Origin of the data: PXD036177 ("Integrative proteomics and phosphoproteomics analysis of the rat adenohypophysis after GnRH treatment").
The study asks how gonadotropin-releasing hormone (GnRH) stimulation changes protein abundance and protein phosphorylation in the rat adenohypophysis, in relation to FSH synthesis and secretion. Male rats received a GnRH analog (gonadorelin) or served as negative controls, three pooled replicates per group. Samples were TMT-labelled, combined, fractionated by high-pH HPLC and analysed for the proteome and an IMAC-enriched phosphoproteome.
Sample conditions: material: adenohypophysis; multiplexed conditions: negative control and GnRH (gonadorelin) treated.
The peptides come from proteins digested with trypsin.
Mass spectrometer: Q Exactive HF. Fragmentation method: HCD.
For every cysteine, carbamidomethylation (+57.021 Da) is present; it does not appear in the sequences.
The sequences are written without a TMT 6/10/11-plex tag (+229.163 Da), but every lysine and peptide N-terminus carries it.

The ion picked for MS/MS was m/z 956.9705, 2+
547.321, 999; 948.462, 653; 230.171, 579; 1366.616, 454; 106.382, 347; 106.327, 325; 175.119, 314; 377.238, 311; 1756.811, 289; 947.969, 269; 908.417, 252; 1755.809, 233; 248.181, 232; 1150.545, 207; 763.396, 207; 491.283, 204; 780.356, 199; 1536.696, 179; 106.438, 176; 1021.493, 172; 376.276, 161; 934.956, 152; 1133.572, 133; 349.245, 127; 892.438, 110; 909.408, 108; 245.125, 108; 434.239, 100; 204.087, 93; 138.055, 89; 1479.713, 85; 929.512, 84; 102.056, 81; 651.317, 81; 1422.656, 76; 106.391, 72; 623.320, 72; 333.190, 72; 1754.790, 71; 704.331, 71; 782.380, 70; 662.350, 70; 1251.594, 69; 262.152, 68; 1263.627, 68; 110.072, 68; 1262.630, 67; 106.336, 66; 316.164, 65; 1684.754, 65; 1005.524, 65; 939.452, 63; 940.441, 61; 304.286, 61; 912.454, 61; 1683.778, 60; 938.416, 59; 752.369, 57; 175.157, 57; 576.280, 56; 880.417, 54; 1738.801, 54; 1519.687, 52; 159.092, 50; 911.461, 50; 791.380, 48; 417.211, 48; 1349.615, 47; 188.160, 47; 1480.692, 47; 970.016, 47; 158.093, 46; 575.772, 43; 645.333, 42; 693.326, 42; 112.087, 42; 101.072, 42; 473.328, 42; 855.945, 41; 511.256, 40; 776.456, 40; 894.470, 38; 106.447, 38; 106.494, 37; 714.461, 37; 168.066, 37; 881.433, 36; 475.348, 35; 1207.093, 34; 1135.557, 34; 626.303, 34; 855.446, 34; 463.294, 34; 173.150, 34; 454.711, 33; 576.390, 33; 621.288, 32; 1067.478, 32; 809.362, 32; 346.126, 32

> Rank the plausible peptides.
FNCEQLETDLTASR (0.99)

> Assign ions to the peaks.
101.072 (imm. Q), 102.056 (imm. E), 112.087 (imm. R-NH3), 158.093 (y1-NH3), 175.119 (y1), 230.171 (tag ion), 245.125 (y2-NH3), 262.152 (y2), 316.164 (y3-NH3), 333.190 (y3), 346.126 (int. ETD), 349.245 (a1), 377.238 (b1), 417.211 (y4-NH3), 434.239 (y4), 463.294 (a2), 491.283 (b2), 547.321 (y5), 623.320 (a3), 651.317 (b3), 662.350 (y6), 763.396 (y7), 780.356 (b4), 880.417 (a5), 892.438 (y8), 908.417 (b5), 947.969 (precursor-H2O 2+), 948.462 (precursor-NH3 2+), 1005.524 (y9), 1021.493 (b6), 1133.572 (y10), 1150.545 (b7), 1251.594 (b8), 1262.630 (y11), 1263.627 (y11 13C), 1366.616 (b9), 1422.656 (y12), 1479.713 (b10), 1519.687 (y13-NH3), 1536.696 (y13), 1738.801 (b13)

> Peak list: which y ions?
y1, y2, y3, y4, y5, y6, y7, y8, y9, y10, y11, y12 and y13.

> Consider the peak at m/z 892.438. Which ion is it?
Identity of m/z 892.438: y8 - the last 8 residues (ETDLTASR), charge 1+.

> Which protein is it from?
Golgin B1 (Golgb1, G3V6A8), residues 2331 to 2344.

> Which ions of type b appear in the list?
b1, b2, b3, b4, b5, b6, b7, b8, b9, b10 and b13.